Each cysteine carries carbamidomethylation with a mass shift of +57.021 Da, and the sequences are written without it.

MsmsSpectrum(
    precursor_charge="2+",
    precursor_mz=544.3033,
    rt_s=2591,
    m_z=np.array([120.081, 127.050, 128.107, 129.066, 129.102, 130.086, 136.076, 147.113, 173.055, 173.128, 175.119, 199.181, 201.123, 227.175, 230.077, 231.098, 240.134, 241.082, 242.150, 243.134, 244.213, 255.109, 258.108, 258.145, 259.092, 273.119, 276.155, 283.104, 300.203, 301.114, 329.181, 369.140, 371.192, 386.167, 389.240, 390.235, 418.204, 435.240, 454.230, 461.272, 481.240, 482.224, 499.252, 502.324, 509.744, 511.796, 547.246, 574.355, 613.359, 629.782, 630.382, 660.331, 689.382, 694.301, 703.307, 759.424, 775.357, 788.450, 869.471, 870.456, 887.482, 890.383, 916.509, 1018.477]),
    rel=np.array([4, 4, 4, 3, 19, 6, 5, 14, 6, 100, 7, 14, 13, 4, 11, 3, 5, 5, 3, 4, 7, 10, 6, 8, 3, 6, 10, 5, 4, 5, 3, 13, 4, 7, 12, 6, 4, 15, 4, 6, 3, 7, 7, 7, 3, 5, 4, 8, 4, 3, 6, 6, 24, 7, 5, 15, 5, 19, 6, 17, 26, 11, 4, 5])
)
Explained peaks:
- 129.102: y1-H2O
- 130.086: y1-NH3
- 147.113: y1
- 173.128: a2
- 199.181: internal II-CO
- 201.123: b2
- 227.175: internal II
- 242.150: internal IQ
- 243.134: internal IE
- 258.108: internal QE
- 258.145: y2-H2O
- 276.155: y2
- 329.181: b3
- 371.192: internal IQE
- 386.167: internal QEQ
- 389.240: y3
- 435.240: y7-H2O++
- 499.252: internal IQEQ
- 502.324: y4
- 613.359: y5-NH3
- 630.382: y5
- 759.424: y6
- 869.471: y7-H2O
- 870.456: y7-NH3
- 887.482: y7
Assignment: SIQEQIIEK - confident
PTMs: none
Elemental formula: C47H82N12O17
Calculated mass: 1086.5921 Da
Error: -0.0 ppm
Share of listed intensity explained: 57%
Protein match: Uncharacterized protein (EHI_010010, C4M0R5)
Species: Entamoeba histolytica
Measured neutral mass: 1086.592 Da
Apparently also in the isolation window: GDGAVDLAGSVK/2 at m/z 544.78, with b2 173.055, b3 230.077, b4 301.114, y4 390.235, y5 461.272, y6 574.355, y7 689.382, y8 788.450, y10 916.509

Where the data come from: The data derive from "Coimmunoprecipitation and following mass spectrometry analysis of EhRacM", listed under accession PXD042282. In terms of species, the sample is from Entamoeba histolytica HM-1:IMSS. Sample conditions: strain: HM-1:IMSS; material: trophozoites; genotype: empty vector (pEhEx-HA mock); treatment: DSP crosslinking; medium: BIS medium; extract: anti-HA co-immunoprecipitation eluate. The peptides come from proteins digested with trypsin. The spectra were recorded on Orbitrap Fusion Lumos.